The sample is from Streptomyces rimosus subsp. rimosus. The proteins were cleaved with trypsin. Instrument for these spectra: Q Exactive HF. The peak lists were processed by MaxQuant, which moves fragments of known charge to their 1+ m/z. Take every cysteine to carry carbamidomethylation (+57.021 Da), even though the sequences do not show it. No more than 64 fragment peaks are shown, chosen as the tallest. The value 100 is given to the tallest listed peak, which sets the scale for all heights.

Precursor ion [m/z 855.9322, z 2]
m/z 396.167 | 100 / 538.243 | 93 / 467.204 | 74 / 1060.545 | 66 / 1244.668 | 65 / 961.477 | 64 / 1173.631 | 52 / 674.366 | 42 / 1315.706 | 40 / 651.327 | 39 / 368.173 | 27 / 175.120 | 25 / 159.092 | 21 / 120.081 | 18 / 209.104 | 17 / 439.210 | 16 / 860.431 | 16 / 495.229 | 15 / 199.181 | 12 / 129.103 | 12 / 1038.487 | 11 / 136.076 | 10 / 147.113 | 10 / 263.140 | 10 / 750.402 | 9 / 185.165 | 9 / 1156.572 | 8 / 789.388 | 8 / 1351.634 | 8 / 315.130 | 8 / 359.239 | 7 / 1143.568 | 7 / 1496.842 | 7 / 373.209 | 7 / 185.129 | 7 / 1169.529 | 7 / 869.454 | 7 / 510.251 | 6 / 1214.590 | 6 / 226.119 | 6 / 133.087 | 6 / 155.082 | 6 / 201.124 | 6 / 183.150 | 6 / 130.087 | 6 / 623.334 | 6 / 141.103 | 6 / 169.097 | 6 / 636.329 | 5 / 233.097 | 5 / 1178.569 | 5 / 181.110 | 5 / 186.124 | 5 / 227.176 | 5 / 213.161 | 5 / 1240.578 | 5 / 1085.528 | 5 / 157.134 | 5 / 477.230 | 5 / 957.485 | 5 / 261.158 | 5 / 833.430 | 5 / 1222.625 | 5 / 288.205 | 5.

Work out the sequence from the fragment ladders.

Precursor m/z 855.9322 at 2+ works out to 1709.850 Da neutral mass.

Reading from the C-terminal end, the y series starts at water plus a proton (19.018):
y1 175.120: +156.102 = R
y2 288.205: +113.085 = L/I
y3 359.239: +71.034 = A
y5 674.366: +315.127 = maybe E + W; order not shown
y6 789.388: +115.022 = D
y7 860.431: +71.043 = A
y8 961.477: +101.046 = T
y9 1060.545: +99.068 = V
y10 1173.631: +113.086 = L/I
y11 1244.668: +71.037 = A
y12 1315.706: +71.038 = A
Mass difference, last y ion to MH+: 395.15 = a gap of unknown composition

Stepping through the b ions from the N-terminus, beginning from a proton (1.007):
b 396.167: +395.160 = a gap of unknown composition
b 467.204: +71.037 = A
b 538.243: +71.039 = A
b 651.327: +113.084 = L/I
b 750.402: +99.075 = V

Together the steps give (395.160 Da)AALVTAD(315.127 Da)ALR, with each open stretch written as its mass. Any L could be I.

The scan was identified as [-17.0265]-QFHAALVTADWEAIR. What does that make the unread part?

395.160: [-17.0265]-QFH, 395.159 by calculation
315.127: WE, 315.122 by calculation
Peptide mass: 1709.853 Da (calculated).

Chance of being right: 0.99
Assigned peaks:
175.120	y1
288.205	y2
359.239	y3
674.366	y5
789.388	y6
860.431	y7
961.477	y8
1060.545	y9
1173.631	y10
1244.668	y11
1315.706	y12
396.167	b3
467.204	b4
538.243	b5
651.327	b6
750.402	b7
833.430	b8-H2O
510.251	b10-H2O^2+
368.173	a3
439.210	a4
623.334	a6
157.134	internal AL-CO
181.110	internal HA-CO
185.129	internal AL
185.165	internal LV-CO
201.124	internal VT
209.104	internal HA
213.161	internal LV
120.081	Imm-F
159.092	Imm-W